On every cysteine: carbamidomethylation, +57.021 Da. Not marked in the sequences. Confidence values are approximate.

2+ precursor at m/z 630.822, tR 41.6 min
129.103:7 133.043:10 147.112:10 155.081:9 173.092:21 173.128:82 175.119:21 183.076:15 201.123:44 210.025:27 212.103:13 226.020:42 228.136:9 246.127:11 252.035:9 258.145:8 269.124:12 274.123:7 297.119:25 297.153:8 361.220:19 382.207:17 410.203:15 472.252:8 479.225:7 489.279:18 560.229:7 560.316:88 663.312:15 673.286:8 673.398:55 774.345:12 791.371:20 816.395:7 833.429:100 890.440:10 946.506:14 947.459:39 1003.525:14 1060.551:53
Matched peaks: 833.429: y7; 560.316: y5; 673.398: y6; 1060.551: y10; 297.119: b4-H2O; 173.092: a2; 175.119: y1; 361.220: y3; 489.279: y4; 183.076: b2-H2O; 410.203: b5-H2O; 1003.525: y9; 946.506: y8; 246.127: int(LC-CO); 133.043: imm C(cam); 228.136: int(GGL); 472.252: y4-NH3; 274.123: int(LC); 816.395: y7-NH3
Putative peptide: EAGGLCIAQSVR (confidence 0.99)
Mods: only the fixed ones
Calculated mass: 1259.6292 Da
Backbone bonds with an ion: 9 of 11
Order not shown by the fragments: E1-A2, S10-V11
Apparently also in the isolation window: SILGVQCEVQK [z=2] - 147.112: y1; 201.123: b2; 663.312: y5; 791.371: y6; 890.440: y7; 947.459: y8

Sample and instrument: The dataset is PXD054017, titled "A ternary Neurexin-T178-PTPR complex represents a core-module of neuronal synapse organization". Species in the dataset: Mus musculus and Rattus norvegicus. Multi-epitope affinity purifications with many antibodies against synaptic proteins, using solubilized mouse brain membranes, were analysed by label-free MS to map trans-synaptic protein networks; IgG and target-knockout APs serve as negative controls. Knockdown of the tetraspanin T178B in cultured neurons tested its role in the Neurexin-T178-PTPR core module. Recorded for this sample: genotype: T178B knockdown (shRNA); treatment: affinity purification with anti-PTPRS; method: Q Exactive HF-X, HCD top25. Digested with trypsin.